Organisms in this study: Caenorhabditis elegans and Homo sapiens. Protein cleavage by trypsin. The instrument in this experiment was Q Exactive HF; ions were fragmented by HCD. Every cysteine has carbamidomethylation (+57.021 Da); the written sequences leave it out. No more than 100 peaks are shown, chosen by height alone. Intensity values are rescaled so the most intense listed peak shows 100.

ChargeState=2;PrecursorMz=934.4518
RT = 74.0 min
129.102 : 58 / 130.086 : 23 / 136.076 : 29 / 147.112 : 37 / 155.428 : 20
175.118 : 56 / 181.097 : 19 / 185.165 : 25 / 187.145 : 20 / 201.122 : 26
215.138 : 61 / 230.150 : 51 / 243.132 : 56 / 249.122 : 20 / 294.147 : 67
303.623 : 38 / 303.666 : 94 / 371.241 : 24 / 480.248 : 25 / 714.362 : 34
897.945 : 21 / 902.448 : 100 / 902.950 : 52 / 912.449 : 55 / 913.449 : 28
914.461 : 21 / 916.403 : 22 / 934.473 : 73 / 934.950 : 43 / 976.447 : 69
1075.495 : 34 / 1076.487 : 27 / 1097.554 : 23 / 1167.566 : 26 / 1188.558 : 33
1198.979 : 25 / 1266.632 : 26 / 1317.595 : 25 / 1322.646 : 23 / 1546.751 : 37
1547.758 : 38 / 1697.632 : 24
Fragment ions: 147.112 is y1 +K, 294.147 is y2 +M(+15.99), 480.248 is y4 +SV, 215.138 is b2 +TI, 371.241 is b3 +R, 714.362 is b6 +PMD, 1075.495 is b9 +MET, 1188.558 is b10 +I, 1317.595 is b11 +E, 129.102 is y1-H2O, 130.086 is y1-NH3, 230.150 is y2-CH4SO, 187.145 is a2, 902.448 is parent-CH4SO²⁺, 902.950 is parent-CH4SO²⁺ iso1
Peptide matches: {"TIRPMDMETIEASVM(+15.99)K": "99%"}
PTMs: oxidation on M15; Formula: C77H134N20O27S3; Explained intensity: 40%; Backbone bonds with an ion: 9 of 15; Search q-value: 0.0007; Protein: Pyruvate dehydrogenase E1 component subunit beta, mitochondrial (PDHB, P11177); Residues the ladder does not order: T1-I2, P4-D6, M7-T9, S13-V14